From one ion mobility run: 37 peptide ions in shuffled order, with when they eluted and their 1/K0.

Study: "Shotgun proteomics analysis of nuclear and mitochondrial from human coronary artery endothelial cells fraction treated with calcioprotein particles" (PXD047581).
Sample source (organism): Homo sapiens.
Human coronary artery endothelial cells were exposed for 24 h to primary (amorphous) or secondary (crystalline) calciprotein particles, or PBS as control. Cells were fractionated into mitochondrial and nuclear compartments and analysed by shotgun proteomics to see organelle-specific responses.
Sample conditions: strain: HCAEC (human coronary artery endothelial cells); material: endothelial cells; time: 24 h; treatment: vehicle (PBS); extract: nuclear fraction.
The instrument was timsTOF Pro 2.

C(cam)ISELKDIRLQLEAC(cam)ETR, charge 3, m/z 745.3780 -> 1/K0 0.955, RT 32.4 min
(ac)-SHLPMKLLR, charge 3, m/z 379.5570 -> 1/K0 0.751, RT 25.6 min
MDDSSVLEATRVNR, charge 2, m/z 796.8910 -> 1/K0 1.064, RT 21.3 min
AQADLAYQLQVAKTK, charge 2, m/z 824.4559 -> 1/K0 1.141, RT 22.2 min
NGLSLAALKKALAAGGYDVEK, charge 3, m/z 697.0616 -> 1/K0 0.958, RT 40.0 min
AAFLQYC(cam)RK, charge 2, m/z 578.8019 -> 1/K0 0.901, RT 13.9 min
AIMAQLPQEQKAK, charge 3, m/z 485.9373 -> 1/K0 0.785, RT 15.9 min
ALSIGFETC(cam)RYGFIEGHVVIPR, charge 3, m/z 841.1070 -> 1/K0 1.071, RT 42.0 min
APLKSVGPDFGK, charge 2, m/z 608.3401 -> 1/K0 0.934, RT 16.6 min
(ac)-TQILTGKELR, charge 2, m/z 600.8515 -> 1/K0 0.940, RT 26.4 min
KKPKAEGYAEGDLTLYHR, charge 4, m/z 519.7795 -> 1/K0 0.857, RT 13.1 min
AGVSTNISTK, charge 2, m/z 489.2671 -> 1/K0 0.809, RT 10.4 min
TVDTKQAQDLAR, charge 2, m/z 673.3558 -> 1/K0 1.004, RT 10.9 min
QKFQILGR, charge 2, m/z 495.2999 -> 1/K0 0.851, RT 16.8 min
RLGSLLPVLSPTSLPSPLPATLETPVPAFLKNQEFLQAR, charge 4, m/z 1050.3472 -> 1/K0 1.137, RT 52.3 min
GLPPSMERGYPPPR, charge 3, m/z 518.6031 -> 1/K0 0.840, RT 17.9 min
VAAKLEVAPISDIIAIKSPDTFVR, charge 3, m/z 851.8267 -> 1/K0 1.074, RT 45.4 min
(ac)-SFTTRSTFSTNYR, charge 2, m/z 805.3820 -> 1/K0 1.050, RT 24.9 min
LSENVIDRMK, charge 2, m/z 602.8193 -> 1/K0 0.936, RT 16.9 min
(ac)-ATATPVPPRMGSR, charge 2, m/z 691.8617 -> 1/K0 0.973, RT 19.9 min
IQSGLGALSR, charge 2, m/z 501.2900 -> 1/K0 0.841, RT 18.3 min
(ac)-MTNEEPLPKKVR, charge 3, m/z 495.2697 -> 1/K0 0.774, RT 16.8 min
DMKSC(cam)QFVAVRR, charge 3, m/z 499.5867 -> 1/K0 0.781, RT 13.7 min
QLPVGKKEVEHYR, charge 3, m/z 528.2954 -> 1/K0 0.819, RT 9.6 min
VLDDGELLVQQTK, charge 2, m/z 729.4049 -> 1/K0 0.999, RT 28.8 min
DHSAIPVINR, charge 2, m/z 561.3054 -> 1/K0 0.865, RT 17.8 min
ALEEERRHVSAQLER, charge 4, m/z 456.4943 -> 1/K0 0.763, RT 11.3 min
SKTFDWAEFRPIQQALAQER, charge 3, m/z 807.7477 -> 1/K0 1.000, RT 42.1 min
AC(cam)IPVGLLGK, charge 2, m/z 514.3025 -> 1/K0 0.840, RT 32.5 min
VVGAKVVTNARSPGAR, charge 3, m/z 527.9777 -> 1/K0 0.854, RT 9.5 min
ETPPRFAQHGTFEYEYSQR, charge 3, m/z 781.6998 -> 1/K0 0.927, RT 20.4 min
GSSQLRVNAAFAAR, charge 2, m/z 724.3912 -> 1/K0 1.008, RT 18.2 min
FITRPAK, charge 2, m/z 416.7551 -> 1/K0 0.754, RT 8.4 min
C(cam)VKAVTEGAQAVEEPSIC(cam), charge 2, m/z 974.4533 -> 1/K0 1.114, RT 25.6 min
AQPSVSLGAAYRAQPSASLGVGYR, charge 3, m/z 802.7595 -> 1/K0 0.922, RT 30.9 min
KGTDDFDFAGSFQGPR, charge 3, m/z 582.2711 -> 1/K0 0.768, RT 30.1 min
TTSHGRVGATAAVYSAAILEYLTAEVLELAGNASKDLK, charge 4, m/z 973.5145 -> 1/K0 1.214, RT 54.5 min